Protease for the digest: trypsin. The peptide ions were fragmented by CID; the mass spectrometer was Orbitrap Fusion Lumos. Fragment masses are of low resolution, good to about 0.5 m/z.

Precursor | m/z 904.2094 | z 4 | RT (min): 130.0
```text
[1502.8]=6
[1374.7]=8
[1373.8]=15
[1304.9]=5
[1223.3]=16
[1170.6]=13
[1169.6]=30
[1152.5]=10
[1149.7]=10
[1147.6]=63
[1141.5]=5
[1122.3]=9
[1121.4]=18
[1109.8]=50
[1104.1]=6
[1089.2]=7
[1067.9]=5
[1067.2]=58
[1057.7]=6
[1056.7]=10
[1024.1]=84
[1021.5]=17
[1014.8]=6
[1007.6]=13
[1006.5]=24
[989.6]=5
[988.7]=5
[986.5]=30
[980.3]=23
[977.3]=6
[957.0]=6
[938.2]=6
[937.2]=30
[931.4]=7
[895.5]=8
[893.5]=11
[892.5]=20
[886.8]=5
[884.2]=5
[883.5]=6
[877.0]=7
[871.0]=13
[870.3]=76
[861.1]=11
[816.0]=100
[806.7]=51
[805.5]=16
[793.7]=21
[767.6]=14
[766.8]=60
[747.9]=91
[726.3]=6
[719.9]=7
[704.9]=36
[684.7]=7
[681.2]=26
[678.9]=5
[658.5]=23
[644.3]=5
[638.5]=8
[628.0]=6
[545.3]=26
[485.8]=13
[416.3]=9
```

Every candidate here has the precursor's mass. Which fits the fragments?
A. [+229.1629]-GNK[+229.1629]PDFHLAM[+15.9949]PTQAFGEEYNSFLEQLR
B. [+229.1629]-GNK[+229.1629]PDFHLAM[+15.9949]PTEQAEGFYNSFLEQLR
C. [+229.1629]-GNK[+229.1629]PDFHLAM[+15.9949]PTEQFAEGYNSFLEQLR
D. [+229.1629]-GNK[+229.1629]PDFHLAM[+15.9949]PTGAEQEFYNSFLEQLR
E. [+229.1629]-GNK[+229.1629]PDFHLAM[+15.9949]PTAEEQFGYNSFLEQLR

Candidate B.

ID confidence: 99%
Peak assignments: 416.3 = y_3 | 545.3 = y_4 | 658.5 = y_5 | 805.5 = y_6 | 892.5 = y_7 | 1006.5 = y_8 | 1169.6 = y_9 | 1373.8 = y_11 | 1502.8 = y_12 | 485.8 = b_5(2+) | 628.0 = b_7(2+) | 719.9 = b_9(2+) | 793.7 = b_10(2+) | 957.0 = b_13(2+) | 1021.5 = b_14(2+) | 681.2 = b_14(3+) | 1056.7 = b_15(2+) | 704.9 = b_15(3+) | 1121.4 = b_16(2+) | 747.9 = b_16(3+) | 1149.7 = b_17(2+) | 766.8 = b_17(3+) | 1223.3 = b_18(2+) | 816.0 = b_18(3+) | 1304.9 = b_19(2+) | 870.3 = b_19(3+) | 937.2 = b_21(3+) | 986.5 = b_22(3+) | 1024.1 = b_23(3+) | 1067.2 = b_24(3+) | 1109.8 = b_25(3+) | 1147.6 = b_26(3+) | 1152.5 = y_9-NH3 | 893.5 = y_7 isotope | 1007.6 = y_8 isotope | 1170.6 = y_9 isotope | 1374.7 = y_11 isotope